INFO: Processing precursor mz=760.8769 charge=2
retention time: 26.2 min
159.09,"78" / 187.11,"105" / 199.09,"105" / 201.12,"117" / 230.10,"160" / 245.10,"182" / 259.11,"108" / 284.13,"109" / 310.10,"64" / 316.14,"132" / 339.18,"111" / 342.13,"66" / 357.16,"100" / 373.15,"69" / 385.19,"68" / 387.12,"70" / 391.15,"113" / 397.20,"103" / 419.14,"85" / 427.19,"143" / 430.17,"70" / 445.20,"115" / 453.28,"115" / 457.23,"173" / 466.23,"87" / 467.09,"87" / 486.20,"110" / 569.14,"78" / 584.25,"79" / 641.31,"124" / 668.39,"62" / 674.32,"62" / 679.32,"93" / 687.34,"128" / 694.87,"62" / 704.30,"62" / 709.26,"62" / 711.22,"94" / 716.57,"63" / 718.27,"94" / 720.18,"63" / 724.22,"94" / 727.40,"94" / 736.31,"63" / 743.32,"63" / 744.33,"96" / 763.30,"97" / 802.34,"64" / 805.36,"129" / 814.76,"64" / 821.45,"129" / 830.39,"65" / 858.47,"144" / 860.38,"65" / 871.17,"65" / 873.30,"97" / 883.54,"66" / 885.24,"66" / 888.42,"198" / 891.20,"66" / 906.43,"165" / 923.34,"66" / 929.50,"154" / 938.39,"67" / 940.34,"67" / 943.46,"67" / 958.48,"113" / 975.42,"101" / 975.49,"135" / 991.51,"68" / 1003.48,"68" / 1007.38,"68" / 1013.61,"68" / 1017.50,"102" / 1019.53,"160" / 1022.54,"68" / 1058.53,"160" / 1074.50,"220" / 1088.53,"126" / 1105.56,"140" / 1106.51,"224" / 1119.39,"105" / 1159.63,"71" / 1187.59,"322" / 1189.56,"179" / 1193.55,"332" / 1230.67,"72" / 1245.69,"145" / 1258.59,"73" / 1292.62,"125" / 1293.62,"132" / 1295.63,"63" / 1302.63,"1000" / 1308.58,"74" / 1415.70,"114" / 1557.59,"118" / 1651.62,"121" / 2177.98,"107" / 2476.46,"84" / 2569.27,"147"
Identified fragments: b12 = 1302.63, y11 = 1193.55, b11 = 1187.59, y10 = 1106.51, y8-H2O = 888.42, y8 = 906.43, b10 = 1058.53, y9 = 1019.53, b9 = 929.50, b8 = 858.47, y3-H2O = 316.14, y12 M+1 = 1293.62, y10-H2O = 1088.53, y12 = 1292.62, a2 = 201.12, y4-H2O = 445.20, b13 = 1415.70, b4-H2O = 397.20, y7-NH3 = 802.34
Peptide call: LDVSSLSRAEEDLS
Reliability: very strong
Calculated mass: 1519.7366 Da
Precursor error: +1.8 ppm
Share of listed intensity explained: 34%
Bonds covered: 11 of 13
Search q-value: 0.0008
Protein match: Integrin alpha-4 (ITGA4, P13612)
Observed mass: 1519.739 Da

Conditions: Sample: Homo sapiens. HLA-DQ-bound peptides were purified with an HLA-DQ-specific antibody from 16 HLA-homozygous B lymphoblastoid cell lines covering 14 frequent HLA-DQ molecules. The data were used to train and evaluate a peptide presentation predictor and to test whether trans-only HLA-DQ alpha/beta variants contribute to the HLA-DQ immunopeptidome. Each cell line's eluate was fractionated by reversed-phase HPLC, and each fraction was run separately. Conditions of this sample: run type: fraction series; strain: IHW09031; material: HLA-homozygous B lymphoblastoid cells; medium: RPMI with 15% fetal bovine serum and sodium pyruvate; extract: HLA-DQ-bound peptides (SPVL3 antibody affinity eluate); fraction: RP-HPLC fraction 21. Undigested sample; no protease applied. Mass spectrometer used: TripleTOF 5600.